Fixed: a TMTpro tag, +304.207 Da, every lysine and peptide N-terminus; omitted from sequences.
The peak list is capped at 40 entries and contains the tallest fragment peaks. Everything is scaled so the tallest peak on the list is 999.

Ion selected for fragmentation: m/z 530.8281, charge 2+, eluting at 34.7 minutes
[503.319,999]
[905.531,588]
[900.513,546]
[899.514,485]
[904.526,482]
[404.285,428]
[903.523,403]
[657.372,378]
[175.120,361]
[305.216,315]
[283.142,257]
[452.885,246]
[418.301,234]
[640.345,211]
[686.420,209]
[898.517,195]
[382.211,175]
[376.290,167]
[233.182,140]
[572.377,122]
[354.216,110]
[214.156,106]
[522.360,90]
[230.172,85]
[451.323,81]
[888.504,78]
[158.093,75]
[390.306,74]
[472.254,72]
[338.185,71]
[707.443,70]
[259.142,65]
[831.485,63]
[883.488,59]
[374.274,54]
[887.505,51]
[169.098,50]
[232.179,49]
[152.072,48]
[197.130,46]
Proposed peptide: VPANVTR [fairly high, 95%]
Error: +5.2 ppm
Share of listed intensity explained: 34%
Backbone bonds with an ion: 4 of 6
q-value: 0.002
Protein match: Epidermal growth factor receptor kinase substrate 8 (Eps8, Q08509)
Location: 649-655
Taxon: Mus musculus
Observed mass: 1059.642 Da
Order not fixed by the main ion series: P2-A3, V5-T6
Matched peaks:
[503.319,999] = ?
[905.531,588] = ?
[900.513,546] = ?
[899.514,485] = ?
[904.526,482] = ?
[404.285,428] = b1
[903.523,403] = ?
[657.372,378] = y6
[175.120,361] = y1
[305.216,315] = intact tag
[283.142,257] = int PAN
[452.885,246] = ?
[418.301,234] = ?
[640.345,211] = y6-NH3
[686.420,209] = b4
[898.517,195] = ?
[382.211,175] = int PANV
[376.290,167] = a1
[233.182,140] = ?
[572.377,122] = b3
[354.216,110] = ?
[214.156,106] = ?
[522.360,90] = ?
[230.172,85] = ?
[451.323,81] = ?
[888.504,78] = ?
[158.093,75] = y1-NH3
[390.306,74] = ?
[472.254,72] = y4-NH3
[338.185,71] = ?
[707.443,70] = ?
[259.142,65] = y2-NH3
[831.485,63] = ?
[883.488,59] = ?
[374.274,54] = ?
[887.505,51] = ?
[169.098,50] = ?
[232.179,49] = ?
[152.072,48] = ?
[197.130,46] = ?

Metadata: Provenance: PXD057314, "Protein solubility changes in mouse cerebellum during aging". The sample was taken from Mus musculus. Conditions of this sample: run type: fraction series; material: cerebellum; fraction: 64. The protein sample was treated with trypsin for digestion. The measurements used Orbitrap Exploris 480 as the mass spectrometer and HCD for fragmentation.